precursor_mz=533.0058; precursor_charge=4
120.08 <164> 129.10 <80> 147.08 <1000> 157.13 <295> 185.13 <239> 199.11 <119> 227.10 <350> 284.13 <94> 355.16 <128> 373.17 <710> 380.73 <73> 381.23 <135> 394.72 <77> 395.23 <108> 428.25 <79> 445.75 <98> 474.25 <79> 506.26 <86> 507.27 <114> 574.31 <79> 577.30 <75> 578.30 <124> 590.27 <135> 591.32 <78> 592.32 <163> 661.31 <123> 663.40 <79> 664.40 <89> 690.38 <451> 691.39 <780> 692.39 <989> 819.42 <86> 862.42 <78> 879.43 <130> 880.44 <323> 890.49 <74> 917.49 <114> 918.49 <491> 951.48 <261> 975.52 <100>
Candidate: FGIRESPYDGGEMSHYRK
Estimated confidence: 0.60
Measured neutral mass: 2127.994 Da
Fragment assignments: 690.38 -> y5; 661.31 -> y17+++; 590.27 -> b11++; 129.10 -> y1-H2O; 120.08 -> immonium F

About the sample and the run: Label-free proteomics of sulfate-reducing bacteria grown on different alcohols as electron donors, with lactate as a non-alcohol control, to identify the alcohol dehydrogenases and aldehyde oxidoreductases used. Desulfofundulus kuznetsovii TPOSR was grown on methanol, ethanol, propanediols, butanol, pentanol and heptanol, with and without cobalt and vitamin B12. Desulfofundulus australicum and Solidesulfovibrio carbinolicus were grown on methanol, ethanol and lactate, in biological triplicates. Conditions of this sample: material: cells; genotype: wild type; treatment: electron donor: ethanol; dose: 20 mM; medium: sulfate basal medium with cobalt and vitamin B12; time: mid-exponential phase. Digestion enzyme: trypsin. Instrument: Orbitrap Exploris 480 (fragmentation by HCD).